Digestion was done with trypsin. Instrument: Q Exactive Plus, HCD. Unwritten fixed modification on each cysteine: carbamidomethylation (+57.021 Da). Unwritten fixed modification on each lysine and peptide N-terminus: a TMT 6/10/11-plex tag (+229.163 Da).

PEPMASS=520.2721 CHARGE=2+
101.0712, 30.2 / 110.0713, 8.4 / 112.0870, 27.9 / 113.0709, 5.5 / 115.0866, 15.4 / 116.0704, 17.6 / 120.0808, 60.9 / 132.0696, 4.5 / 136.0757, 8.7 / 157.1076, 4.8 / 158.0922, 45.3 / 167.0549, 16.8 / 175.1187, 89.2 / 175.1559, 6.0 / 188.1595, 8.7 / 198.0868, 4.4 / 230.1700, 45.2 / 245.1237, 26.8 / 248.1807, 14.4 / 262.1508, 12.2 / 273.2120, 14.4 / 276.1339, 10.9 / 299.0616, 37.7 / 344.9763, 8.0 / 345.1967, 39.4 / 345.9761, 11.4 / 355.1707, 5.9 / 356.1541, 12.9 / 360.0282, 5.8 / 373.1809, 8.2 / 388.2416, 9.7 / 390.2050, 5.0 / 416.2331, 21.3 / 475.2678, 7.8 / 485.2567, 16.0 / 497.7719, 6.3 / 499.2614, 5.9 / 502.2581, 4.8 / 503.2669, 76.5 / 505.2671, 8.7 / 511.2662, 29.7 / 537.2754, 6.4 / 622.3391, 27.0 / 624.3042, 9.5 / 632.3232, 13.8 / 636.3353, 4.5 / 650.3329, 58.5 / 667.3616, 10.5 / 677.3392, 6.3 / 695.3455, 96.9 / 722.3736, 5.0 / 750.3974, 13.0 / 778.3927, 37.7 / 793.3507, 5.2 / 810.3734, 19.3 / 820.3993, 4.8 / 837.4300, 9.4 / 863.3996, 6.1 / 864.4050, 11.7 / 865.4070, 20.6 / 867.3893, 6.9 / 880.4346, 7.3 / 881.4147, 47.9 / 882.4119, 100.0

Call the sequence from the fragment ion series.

Precursor record: m/z 520.2721 | charge 2+ | neutral mass 1038.530 Da.

With water plus a proton (19.018) as the starting point, the y ladder from the C-terminus reads:
y1 175.1187: +156.1009 = R
y2 262.1508: +87.0321 = S
y3 390.2050: +128.0542 = Q
y4 537.2754: +147.0704 = F
y5 624.3042: +87.0288 = S
y6 695.3455: +71.0413 = A
Remainder from the last y ion to MH+: 344.19 = D with the terminal +229.16

Reading the b ions from the N-terminus, with a proton (1.007) as the start:
b1 345.1967: +344.1894 = D with the terminal +229.16
b2 416.2331: +71.0364 = A
b3 503.2669: +87.0338 = S
b4 650.3329: +147.0660 = F
b5 778.3927: +128.0598 = Q
Subtract the last b ion from the whole peptide (MH+, less water): 243.13 = a mass that would fit R + S

The peptide comes out as DASFQSR, calculated mass 1038.530 Da.

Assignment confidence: almost certain, 99%
Fragment assignments:
101.0712	imm(Q)
112.0870	imm(R-NH3)
120.0808	imm(F)
157.1076	y1-H2O
158.0922	y1-NH3
175.1187	y1
230.1700	intact tag
245.1237	y2-NH3
262.1508	y2
276.1339	int(FQ)
345.1967	b1
373.1809	y3-NH3
388.2416	a2
390.2050	y3
416.2331	b2
475.2678	a3
485.2567	b3-H2O
503.2669	b3
511.2662	p-H2O^2
537.2754	y4
622.3391	a4
624.3042	y5
632.3232	b4-H2O
650.3329	b4
677.3392	y6-H2O
695.3455	y6
750.3974	a5
778.3927	b5